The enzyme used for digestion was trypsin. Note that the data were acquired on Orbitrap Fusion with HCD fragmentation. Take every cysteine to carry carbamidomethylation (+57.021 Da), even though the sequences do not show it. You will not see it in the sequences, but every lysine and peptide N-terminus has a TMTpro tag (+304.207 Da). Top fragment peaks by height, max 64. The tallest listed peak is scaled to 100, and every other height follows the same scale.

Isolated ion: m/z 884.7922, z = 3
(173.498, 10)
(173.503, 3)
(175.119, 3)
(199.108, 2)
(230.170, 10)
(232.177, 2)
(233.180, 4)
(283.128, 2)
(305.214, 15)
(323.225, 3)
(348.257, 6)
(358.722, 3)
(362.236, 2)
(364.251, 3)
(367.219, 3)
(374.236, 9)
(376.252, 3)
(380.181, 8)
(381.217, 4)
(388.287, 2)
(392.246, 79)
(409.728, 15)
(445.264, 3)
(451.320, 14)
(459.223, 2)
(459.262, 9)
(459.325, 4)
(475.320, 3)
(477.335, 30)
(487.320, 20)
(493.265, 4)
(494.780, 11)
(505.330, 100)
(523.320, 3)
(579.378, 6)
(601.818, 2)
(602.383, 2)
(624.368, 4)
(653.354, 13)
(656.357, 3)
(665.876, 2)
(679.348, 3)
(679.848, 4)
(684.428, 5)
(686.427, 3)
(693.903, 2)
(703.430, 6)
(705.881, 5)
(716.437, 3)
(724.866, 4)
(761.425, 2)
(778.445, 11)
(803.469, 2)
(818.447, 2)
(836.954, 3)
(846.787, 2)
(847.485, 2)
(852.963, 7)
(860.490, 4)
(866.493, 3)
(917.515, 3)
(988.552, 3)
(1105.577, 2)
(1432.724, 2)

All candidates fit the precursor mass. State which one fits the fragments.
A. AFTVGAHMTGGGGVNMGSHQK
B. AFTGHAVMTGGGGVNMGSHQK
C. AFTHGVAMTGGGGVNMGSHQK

C, peptide AFTHGVAMTGGGGVNMGSHQK.

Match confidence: 99%
What each peak is: y_1 at 451.320; y_2 at 579.378; y_3 at 716.437; y_3++ at 358.722; y_4 at 803.469; y_5 at 860.490; y_7 at 1105.577; y_12 at 1432.724; b_1 at 376.252; b_2 at 523.320; b_3 at 624.368; b_4 at 761.425; b_4++ at 381.217; b_5 at 818.447; b_5++ at 409.728; b_6 at 917.515; b_6++ at 459.262; b_7 at 988.552; b_7++ at 494.780; b_13++ at 724.866; y_11-H2O++ at 679.348; y_11-NH3++ at 679.848; b_9-H2O++ at 601.818; a_1 at 348.257; intact tag at 305.214